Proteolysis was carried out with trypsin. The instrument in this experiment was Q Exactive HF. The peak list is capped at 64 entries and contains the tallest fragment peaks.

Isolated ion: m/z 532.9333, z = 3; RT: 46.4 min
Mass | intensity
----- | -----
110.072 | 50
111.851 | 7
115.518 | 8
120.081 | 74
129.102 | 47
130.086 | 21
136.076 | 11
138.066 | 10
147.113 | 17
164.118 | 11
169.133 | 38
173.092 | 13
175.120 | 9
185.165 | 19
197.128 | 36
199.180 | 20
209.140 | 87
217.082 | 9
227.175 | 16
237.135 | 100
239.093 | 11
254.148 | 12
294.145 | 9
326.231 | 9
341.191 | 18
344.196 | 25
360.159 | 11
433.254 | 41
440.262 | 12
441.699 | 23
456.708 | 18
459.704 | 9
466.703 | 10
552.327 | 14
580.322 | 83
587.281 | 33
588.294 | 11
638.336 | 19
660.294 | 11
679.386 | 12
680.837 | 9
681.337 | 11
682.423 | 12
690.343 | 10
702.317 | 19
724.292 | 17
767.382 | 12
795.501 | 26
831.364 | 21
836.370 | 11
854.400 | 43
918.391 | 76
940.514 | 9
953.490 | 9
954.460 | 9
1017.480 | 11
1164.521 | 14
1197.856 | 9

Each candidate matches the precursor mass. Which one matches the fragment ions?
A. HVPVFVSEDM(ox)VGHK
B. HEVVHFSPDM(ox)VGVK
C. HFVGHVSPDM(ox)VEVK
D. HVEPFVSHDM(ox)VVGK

A
b and y ions matched: 14 for A, 1 for B, 1 for C and 3 for D.

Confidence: almost certain, 99%
Interpreted peaks:
- 110.072: immonium H
- 120.081: immonium F
- 129.102: y1-H2O
- 130.086: y1-NH3
- 147.113: y1
- 169.133: internal VP-CO
- 197.128: internal VP
- 209.140: a2
- 217.082: internal SE
- 237.135: b2
- 341.191: y3
- 344.196: internal PVF
- 433.254: b4
- 440.262: y4
- 459.704: y8²⁺
- 552.327: a5
- 580.322: b5
- 679.386: b6
- 680.837: y12²⁺
- 681.337: y12²⁺ isotope
- 702.317: y6
- 831.364: y7
- 854.400: y8-CH4SO
- 918.391: y8
- 1017.480: y9
- 1164.521: y10